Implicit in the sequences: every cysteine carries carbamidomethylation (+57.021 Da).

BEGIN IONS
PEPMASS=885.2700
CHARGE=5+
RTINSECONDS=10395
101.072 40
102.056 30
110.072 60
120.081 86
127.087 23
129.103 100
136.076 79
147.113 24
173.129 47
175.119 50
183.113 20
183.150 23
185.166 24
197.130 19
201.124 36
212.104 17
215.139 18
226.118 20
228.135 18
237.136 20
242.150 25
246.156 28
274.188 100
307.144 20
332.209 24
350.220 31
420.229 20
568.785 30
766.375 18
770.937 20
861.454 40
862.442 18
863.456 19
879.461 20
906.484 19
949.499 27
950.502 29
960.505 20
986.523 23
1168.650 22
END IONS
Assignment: KLHEEEIQELQAQIQEQHVQIDVDVSKPDLTAALRDVR at M+1
Confidence in the match: 0.60
Neutral mass: 4421.314 Da (M+1 peak)
Marked peaks:
101.072,immonium Q
102.056,immonium E
110.072,immonium H
127.087,b3³⁺
175.119,y1
274.188,y2
568.785,b9²⁺
766.375,b6
861.454,b7-H2O
862.442,b7-NH3
879.461,b7

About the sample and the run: The biological source of the sample is Homo sapiens. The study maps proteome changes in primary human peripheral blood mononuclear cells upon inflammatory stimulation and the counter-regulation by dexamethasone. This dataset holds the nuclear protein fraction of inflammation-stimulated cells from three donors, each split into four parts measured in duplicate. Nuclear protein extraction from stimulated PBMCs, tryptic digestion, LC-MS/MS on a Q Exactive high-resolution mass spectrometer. Sample conditions: material: peripheral blood mononuclear cells; treatment: inflammatory stimulation; extract: nuclear proteins; method: Q Exactive LC-MS/MS. The digest was prepared with trypsin. Fragmentation method: HCD.